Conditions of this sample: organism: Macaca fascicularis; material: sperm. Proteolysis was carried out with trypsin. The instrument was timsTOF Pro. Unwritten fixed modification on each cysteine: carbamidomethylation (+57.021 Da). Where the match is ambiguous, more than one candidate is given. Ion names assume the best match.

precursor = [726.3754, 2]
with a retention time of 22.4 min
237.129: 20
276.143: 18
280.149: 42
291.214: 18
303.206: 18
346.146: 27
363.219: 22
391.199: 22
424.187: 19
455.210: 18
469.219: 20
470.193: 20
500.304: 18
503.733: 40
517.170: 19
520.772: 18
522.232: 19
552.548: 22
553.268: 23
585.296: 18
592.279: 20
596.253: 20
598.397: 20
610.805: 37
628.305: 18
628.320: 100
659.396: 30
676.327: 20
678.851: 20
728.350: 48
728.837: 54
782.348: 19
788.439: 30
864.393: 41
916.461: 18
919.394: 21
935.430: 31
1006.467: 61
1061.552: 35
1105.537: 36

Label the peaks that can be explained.
y7 (659.40), y8 +E (788.44), y10 +CL (1061.55), y12++ +GH (628.32), b4 (391.20), b8 (864.39), b9 +A (935.43), b10 +A (1006.47), b10++ (503.73), b11 +V (1105.54), b11++ (553.27), y5-NH3 (500.30)

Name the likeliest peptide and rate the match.
PVGHCLEAAAVLSK
ID confidence: firm